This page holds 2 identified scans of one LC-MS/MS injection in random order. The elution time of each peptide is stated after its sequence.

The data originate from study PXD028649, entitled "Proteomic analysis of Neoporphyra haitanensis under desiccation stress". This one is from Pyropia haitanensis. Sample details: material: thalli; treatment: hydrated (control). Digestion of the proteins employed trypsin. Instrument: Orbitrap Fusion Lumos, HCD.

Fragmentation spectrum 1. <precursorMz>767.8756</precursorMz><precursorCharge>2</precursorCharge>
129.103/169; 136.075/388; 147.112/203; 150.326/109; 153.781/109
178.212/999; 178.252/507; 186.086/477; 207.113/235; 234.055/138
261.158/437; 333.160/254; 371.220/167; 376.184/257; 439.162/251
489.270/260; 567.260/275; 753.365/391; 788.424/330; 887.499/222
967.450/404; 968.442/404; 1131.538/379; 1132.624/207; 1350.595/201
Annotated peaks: 147.112 y(1) +K, 261.158 y(2) +N, 376.184 y(3) +N(+0.98), 489.270 y(4) +L, 788.424 y(7) +ADI, 887.499 y(8) +V, 1131.538 y(10) +DE, 186.086 b(2) +AN, 333.160 b(3) +F, 129.103 y(1)-18
Plausible peptides:
1. ANFADEVADILN(+0.98)NK - 95%
2. ANFADEVADILNN(+0.98)K - 5%
RT (min): 54.5

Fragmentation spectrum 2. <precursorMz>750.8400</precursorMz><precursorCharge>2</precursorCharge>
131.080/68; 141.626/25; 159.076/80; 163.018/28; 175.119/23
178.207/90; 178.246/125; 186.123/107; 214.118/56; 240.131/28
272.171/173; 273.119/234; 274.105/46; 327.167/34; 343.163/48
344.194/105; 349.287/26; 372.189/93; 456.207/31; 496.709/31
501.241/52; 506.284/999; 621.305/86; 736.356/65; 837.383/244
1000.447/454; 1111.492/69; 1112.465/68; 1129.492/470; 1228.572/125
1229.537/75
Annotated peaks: 175.119 y(1) +R, 272.171 y(2) +P, 506.284 y(4) +PH, 621.305 y(5) +D, 837.383 y(7) +TD, 1000.447 y(8) +Y, 1129.492 y(9) +E, 159.076 b(2) +SA, 273.119 b(3) +N, 372.189 b(4) +V, 1112.465 y(9)-17, 131.080 a(2), 344.194 a(4), 186.123 internal NV-28, 214.118 internal NV, 343.163 internal NVE
Plausible peptides:
1. SANVEYTDDPHPR - 99%
RT (min): 20.0